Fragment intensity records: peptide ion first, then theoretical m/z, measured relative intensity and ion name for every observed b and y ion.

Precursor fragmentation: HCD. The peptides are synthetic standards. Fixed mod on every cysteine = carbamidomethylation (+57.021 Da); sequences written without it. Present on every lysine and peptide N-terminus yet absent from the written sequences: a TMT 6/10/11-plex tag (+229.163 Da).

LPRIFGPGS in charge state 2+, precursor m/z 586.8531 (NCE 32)
1. 260.12 [370] = y3
2. 317.15 [230] = y4
3. 343.25 [580] = b1
4. 428.78 [100] = b5^2+
5. 440.31 [50] = b2
6. 457.29 [130] = b6^2+
7. 464.21 [70] = y5
8. 505.82 [50] = b7^2+
9. 534.33 [150] = b8^2+
10. 596.41 [40] = b3
11. 830.45 [1000] = y8
12. 856.56 [50] = b5
13. 913.58 [80] = b6

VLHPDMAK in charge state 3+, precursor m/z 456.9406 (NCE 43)
1. 290.19 [60] = b3^2+
2. 329.24 [1000] = b1
3. 376.28 [290] = y1
4. 396.23 [110] = b5^2+
5. 442.32 [800] = b2
6. 447.31 [320] = y2
7. 578.35 [230] = y3
8. 579.38 [150] = b3
9. 693.38 [190] = y4
10. 790.43 [40] = y5

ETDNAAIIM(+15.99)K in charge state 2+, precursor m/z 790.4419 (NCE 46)
1. 359.21 [560] = b1
2. 376.28 [300] = y1
3. 460.26 [200] = b2
4. 503.30 [90] = y7^2+
5. 523.31 [20] = y2
6. 575.29 [1000] = b3
7. 636.40 [10] = y3
8. 689.33 [830] = b4
9. 760.37 [830] = b5
10. 831.40 [740] = b6
11. 944.49 [140] = b7
12. 1057.57 [20] = b8

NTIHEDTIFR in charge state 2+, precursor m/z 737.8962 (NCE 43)
1. 175.12 [1000] = y1
2. 322.19 [210] = y2
3. 344.21 [720] = b1
4. 412.73 [140] = b5^2+
5. 435.27 [100] = y3
6. 445.26 [950] = b2
7. 470.24 [290] = b6^2+
8. 536.32 [750] = y4
9. 558.34 [830] = b3
10. 651.35 [160] = y5
11. 695.40 [150] = b4
12. 780.39 [80] = y6
13. 824.45 [70] = b5
14. 917.45 [100] = y7
15. 939.47 [70] = b6
16. 1030.53 [50] = y8

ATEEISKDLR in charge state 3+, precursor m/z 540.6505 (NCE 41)
1. 175.12 [270] = y1
2. 288.20 [1000] = y2
3. 301.21 [70] = b1
4. 402.26 [60] = b2
5. 403.23 [10] = y3
6. 480.81 [30] = y6^2+
7. 531.30 [130] = b3
8. 545.33 [20] = y7^2+
9. 609.36 [40] = b7^2+
10. 609.85 [30] = y8^2+
11. 660.34 [230] = b4
12. 666.87 [420] = b8^2+
13. 773.42 [60] = b5
14. 847.52 [10] = y5
15. 860.46 [30] = b6
16. 960.60 [10] = y6

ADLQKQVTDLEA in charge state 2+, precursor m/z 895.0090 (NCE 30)
1. 301.21 [40] = b1
2. 416.23 [150] = b2
3. 529.32 [30] = b3
4. 571.85 [130] = b6^2+
5. 621.38 [200] = b7^2+
6. 657.38 [40] = b4
7. 671.91 [130] = b8^2+
8. 729.42 [1000] = b9^2+
9. 785.96 [300] = b10^2+
10. 850.49 [480] = b11^2+
11. 1014.63 [10] = b5
12. 1132.64 [20] = y8
13. 1142.69 [10] = b6
14. 1260.70 [10] = y9
15. 1373.78 [30] = y10

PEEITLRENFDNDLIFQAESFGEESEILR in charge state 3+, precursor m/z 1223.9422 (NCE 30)
1. 787.41 [833] = b11^2+
2. 901.94 [1000] = b13^2+
3. 932.47 [167] = y8
4. 958.48 [333] = b14^2+
5. 1015.03 [667] = b15^2+
6. 1088.56 [333] = b16^2+
7. 1152.59 [333] = b17^2+
8. 1166.57 [333] = y10
9. 1252.63 [333] = b19^2+
10. 1366.65 [333] = y12

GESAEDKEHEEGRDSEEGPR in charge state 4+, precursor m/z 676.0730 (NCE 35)
1. 175.12 [260] = y1
2. 329.19 [880] = y3
3. 416.23 [140] = b2
4. 458.24 [370] = y4
5. 481.25 [160] = b9^3+
6. 501.73 [970] = y9^2+
7. 503.27 [90] = b3
8. 524.26 [90] = b10^3+
9. 566.25 [480] = y10^2+
10. 567.28 [130] = b11^3+
11. 587.28 [80] = y5
12. 588.32 [190] = b7^2+
13. 628.64 [800] = y14^3+
14. 638.32 [130] = b13^3+
15. 652.84 [630] = b8^2+
16. 666.98 [220] = y15^3+
17. 674.31 [460] = y6
18. 699.31 [440] = y12^2+
19. 703.35 [110] = b5
20. 721.37 [150] = b9^2+
21. 748.69 [340] = b16^3+
22. 762.69 [140] = y18^3+
23. 785.89 [400] = b10^2+
24. 789.34 [190] = y7
25. 791.70 [490] = b17^3+
26. 810.71 [370] = b18^3+
27. 818.37 [640] = b6
28. 843.06 [410] = b19^3+
29. 850.41 [1000] = b11^2+

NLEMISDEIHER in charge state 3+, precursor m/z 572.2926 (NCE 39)
1. 175.12 [170] = y1
2. 221.11 [70] = y3^2+
3. 277.66 [30] = y4^2+
4. 304.16 [90] = y2
5. 344.21 [170] = b1
6. 399.69 [20] = y6^2+
7. 441.22 [200] = y3
8. 443.21 [40] = y7^2+
9. 457.30 [270] = b2
10. 554.30 [150] = y4
11. 586.34 [1000] = b3
12. 683.35 [190] = y5
13. 717.38 [520] = b4
14. 798.37 [130] = y6
15. 830.46 [50] = b5
16. 885.41 [410] = y7
17. 917.50 [10] = b6
18. 998.49 [60] = y8
19. 1032.52 [40] = b7
20. 1129.53 [20] = y9
21. 1161.57 [30] = b8

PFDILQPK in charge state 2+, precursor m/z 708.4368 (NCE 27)
1. 376.28 [60] = y1
2. 473.33 [1000] = y2
3. 589.32 [840] = b3
4. 601.39 [150] = y3
5. 702.40 [200] = b4
6. 714.47 [180] = y4
7. 815.49 [180] = b5
8. 827.56 [440] = y5
9. 942.58 [60] = y6
10. 943.55 [450] = b6

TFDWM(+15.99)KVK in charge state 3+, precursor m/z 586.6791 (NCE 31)
1. 331.22 [118] = b1
2. 376.28 [177] = y1
3. 416.80 [59] = y3^2+
4. 475.34 [118] = y2
5. 583.36 [1000] = y5^2+
6. 593.31 [1000] = b3
7. 642.35 [59] = b6^2+
8. 691.88 [118] = b7^2+
9. 714.41 [118] = y7^2+

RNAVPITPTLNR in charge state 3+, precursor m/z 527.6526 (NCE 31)
1. 175.12 [350] = y1
2. 250.66 [90] = b2^2+
3. 286.18 [270] = b3^2+
4. 300.68 [250] = y5^2+
5. 335.71 [630] = b4^2+
6. 351.20 [80] = y6^2+
7. 384.24 [580] = b5^2+
8. 402.25 [80] = y3
9. 440.78 [470] = b6^2+
10. 456.27 [250] = y8^2+
11. 491.31 [660] = b7^2+
12. 503.29 [170] = y4
13. 505.80 [30] = y9^2+
14. 571.35 [80] = b3
15. 590.36 [150] = b9^2+
16. 600.35 [1000] = y5
17. 646.90 [100] = b10^2+
18. 670.42 [430] = b4
19. 701.39 [610] = y6
20. 703.92 [170] = b11^2+
21. 814.48 [160] = y7
22. 880.56 [90] = b6
23. 911.53 [620] = y8
24. 981.60 [110] = b7